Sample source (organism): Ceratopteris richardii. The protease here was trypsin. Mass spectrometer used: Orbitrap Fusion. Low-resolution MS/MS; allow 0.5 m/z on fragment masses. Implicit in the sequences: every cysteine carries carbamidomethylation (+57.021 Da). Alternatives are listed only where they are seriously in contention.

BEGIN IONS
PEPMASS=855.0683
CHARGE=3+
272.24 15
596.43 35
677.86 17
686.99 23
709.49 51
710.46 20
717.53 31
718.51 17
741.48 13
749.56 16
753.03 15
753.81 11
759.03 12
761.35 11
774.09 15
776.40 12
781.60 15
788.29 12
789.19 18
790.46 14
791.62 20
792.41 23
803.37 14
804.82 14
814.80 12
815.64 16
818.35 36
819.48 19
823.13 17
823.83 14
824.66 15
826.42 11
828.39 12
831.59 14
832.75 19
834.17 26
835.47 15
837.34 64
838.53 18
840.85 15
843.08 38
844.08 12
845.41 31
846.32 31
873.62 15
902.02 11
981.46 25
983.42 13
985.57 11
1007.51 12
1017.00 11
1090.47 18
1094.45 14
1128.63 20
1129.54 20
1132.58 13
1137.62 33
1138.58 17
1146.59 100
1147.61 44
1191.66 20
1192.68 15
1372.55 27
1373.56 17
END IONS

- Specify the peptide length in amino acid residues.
  Residues: 23.

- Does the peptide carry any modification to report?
  No.

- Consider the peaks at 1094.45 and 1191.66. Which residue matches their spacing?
  The gap amounts to 97.21; the matching residue is proline (P) at residue mass 97.05.

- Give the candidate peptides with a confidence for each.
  {"DNSHGTNFEGSPEPIYGTQFLPR": "confident, 99%"}

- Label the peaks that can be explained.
  272.24  y_2
596.43  y_10^2+
677.86  b_13-H2O^2+
686.99  b_13^2+
709.49  y_12^2+
753.03  y_13^2+
761.35  y_6
781.60  y_14^2+
818.35  y_7
819.48  y_7 iso1
873.62  b_16^2+
902.02  b_17^2+
981.46  y_8
1007.51  b_19-H2O^2+
1090.47  b_20^2+
1094.45  y_9
1137.62  b_21-H2O^2+
1146.59  b_21^2+ or b_11
1191.66  y_10
1192.68  y_10 iso1
1372.55  b_13
1373.56  b_13 iso1